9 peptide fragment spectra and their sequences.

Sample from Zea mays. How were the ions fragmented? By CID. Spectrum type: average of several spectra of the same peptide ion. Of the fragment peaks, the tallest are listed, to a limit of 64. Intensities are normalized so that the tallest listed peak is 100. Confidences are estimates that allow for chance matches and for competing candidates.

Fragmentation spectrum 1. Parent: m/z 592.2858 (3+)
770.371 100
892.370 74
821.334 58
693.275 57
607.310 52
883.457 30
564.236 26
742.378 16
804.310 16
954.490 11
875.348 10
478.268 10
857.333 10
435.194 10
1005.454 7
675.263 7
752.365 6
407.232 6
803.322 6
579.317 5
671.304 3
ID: VHGLAEYIAQEEMER (confident)
Peak labels:
ion	m/z
b4	407.232
y3	435.194
b5	478.268
y4	564.236
a6	579.317
b6	607.310
y5-18	675.263
y5	693.275
a7	742.378
b7-18	752.365
b7	770.371
y6-18	803.322
y6-17	804.310
y6	821.334
y7-17	875.348
b8	883.457
y7	892.370
b9	954.490
y8	1005.454

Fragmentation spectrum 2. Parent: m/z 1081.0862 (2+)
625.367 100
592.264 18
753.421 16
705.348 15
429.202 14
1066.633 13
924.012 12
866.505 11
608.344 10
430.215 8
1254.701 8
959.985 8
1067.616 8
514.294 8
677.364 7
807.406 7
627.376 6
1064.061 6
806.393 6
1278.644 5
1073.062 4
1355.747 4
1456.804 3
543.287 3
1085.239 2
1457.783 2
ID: WELLYTTSTSILQPQRPK (probable)
Peak labels:
ion	m/z
b3	429.202
y5-17	608.344
y5	625.367
a5	677.364
b5	705.348
y6	753.421
b6	806.393
y7	866.505
y9	1066.633
y11	1254.701
y12	1355.747
y13	1456.804

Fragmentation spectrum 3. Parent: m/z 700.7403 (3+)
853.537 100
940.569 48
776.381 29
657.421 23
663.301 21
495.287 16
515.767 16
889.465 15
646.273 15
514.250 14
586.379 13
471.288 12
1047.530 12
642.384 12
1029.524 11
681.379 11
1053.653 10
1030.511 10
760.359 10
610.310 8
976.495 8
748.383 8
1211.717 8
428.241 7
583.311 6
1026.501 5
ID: YVAGNSALISALSPVANLVLK (probable)
Peak labels:
ion	m/z
internal PVANL	495.287
y5	586.379
b7-17	646.273
y6	657.421
b7	663.301
a8	748.383
b8	776.381
y8	853.537
b9	889.465
y9	940.569
b10	976.495
b11-18	1029.524
b11-17	1030.511
b11	1047.530
y10	1053.653
y12	1211.717

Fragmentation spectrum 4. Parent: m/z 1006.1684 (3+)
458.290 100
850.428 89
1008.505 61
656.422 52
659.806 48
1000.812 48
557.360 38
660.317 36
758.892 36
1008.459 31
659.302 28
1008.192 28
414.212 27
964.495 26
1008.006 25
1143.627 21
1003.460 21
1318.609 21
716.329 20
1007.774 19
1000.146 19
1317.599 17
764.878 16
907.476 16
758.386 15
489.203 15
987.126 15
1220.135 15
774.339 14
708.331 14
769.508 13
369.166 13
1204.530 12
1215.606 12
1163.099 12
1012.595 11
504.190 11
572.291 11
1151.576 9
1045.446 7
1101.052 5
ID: WQVSSGATWSNLPSPSGMMENIVVPTLK (probable)
Peak labels:
ion	m/z
internal PSPS	369.166
b3	414.212
y4	458.290
internal TWSN	489.203
internal PSGMM	504.190
y5	557.360
y6	656.422
b7	716.329
y14^2	758.386
y7	769.508
y16^2	850.428
prec-18^3	1000.146
b9	1003.460
y9	1012.595
y10	1143.627
b11	1204.530
b12	1317.599
b12 isotope	1318.609

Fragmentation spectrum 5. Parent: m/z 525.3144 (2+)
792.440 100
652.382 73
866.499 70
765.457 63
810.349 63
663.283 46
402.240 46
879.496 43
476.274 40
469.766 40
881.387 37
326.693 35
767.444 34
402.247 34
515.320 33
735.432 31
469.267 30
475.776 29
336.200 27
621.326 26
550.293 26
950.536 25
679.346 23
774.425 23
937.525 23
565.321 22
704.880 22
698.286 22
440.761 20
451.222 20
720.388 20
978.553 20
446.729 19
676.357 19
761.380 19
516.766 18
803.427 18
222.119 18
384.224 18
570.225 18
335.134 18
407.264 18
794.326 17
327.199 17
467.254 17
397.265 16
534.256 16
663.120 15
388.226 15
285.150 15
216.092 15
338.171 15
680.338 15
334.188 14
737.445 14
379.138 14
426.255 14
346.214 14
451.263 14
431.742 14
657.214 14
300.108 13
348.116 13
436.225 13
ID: VANLHLGGLR (confident)
Peak labels:
ion	m/z
b3	285.150
y6^2	326.693
y6^2 isotope	327.199
y4-18	384.224
y4	402.247
y8-17^2	431.742
internal ANLH	436.225
y9-17^2	467.254
y9^2	475.776
y5	515.320
y6	652.382
y7	765.457
y8	879.496
y9	950.536

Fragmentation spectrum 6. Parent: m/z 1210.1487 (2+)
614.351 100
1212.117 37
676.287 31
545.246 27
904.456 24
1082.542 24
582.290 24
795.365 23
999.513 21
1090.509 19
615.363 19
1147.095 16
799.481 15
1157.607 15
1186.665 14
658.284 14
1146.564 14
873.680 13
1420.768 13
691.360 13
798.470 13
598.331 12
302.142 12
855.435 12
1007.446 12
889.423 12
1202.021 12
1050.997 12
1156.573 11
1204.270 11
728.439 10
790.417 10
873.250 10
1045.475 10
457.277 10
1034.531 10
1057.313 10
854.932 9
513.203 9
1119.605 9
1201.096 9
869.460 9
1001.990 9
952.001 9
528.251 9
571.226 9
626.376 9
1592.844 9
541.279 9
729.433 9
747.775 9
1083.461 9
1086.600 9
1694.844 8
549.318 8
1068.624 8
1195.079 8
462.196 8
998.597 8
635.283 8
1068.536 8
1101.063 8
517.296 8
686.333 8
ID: VN[Deamidated]SSGVMPIIFSTSSLALPGTLAR (probable)
Peak labels:
ion	m/z
y5	517.296
b6	545.246
y6	614.351
y6 isotope	615.363
b7-18	658.284
b7	676.287
y8	798.470
y10	998.597
b10	999.513
b11	1146.564
y12	1186.665
prec-18^2	1201.096
y14	1420.768

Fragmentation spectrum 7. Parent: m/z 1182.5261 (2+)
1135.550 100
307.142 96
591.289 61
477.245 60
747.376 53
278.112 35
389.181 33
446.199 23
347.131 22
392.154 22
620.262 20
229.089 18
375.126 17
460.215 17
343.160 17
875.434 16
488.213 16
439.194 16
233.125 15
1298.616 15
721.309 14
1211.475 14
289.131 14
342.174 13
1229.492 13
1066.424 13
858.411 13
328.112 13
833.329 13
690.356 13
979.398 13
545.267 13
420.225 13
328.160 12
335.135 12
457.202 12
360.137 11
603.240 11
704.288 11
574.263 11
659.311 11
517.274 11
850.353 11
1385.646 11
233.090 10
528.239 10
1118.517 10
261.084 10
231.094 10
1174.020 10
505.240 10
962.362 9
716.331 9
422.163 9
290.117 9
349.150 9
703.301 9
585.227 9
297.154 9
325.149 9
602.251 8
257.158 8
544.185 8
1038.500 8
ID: YNGGLDTEESYPYQGVNGIC[Carbamidomethyl]K (confident)
Peak labels:
ion	m/z
internal NGG	229.089
internal TE	231.094
b2-17	261.084
b2	278.112
y2-18	289.131
y2-17	290.117
y2	307.142
internal GVNG	328.160
b3	335.135
internal NGGL	342.174
internal GGLD	343.160
internal YQG	349.150
internal TEE	360.137
b4-17	375.126
internal PYQ	389.181
b4	392.154
y3	420.225
internal PYQG	446.199
y4-17	460.215
y4	477.245
b5-17	488.213
b5	505.240
internal PYQGV	545.267
y5-17	574.263
y5	591.289
b6-18	602.251
b6-17	603.240
b6	620.262
internal PYQGVN	659.311
y6	690.356
b7-18	703.301
b7-17	704.288
b7	721.309
y7	747.376
b8-17	833.329
b8	850.353
y8-17	858.411
y8	875.434
b9-17	962.362
b9	979.398
y9	1038.500
b10	1066.424
y10-17	1118.517
y10	1135.550
prec-17^2	1174.020
b11-18	1211.475
b11	1229.492
y11	1298.616
y12	1385.646

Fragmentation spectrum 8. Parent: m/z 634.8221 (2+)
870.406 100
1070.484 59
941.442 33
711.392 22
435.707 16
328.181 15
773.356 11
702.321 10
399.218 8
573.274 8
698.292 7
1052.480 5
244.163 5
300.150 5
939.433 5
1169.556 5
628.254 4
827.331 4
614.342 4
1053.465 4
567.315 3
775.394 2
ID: VVEAPAEEEAPK (confident)
Peak labels:
ion	m/z
y2	244.163
internal VEA	300.150
b3	328.181
b4	399.218
y8^2	435.707
y5	573.274
y6	702.321
y7	773.356
y8	870.406
y9	941.442
y10-18	1052.480
y10-17	1053.465
y10	1070.484
y11	1169.556

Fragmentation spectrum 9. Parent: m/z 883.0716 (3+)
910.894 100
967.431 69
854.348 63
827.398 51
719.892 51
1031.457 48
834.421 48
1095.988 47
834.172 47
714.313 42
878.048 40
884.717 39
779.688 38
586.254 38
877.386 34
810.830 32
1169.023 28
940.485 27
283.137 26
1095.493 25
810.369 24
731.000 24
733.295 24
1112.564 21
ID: YFFQQLISGVSYC[Carbamidomethyl]HSMQVC[Carbamidomethyl]HR (probable)
Peak labels:
ion	m/z
a2	283.137
b4	586.254
b5	714.313
y19^3	779.688
b6-17	810.369
y13^2	810.830
b6	827.398
y14^2	854.348
prec-17^3	877.386
y15^2	910.894
b7	940.485
y16^2	967.431
y17^2	1031.457
y18^2	1095.493
y18^2 isotope	1095.988
y19^2	1169.023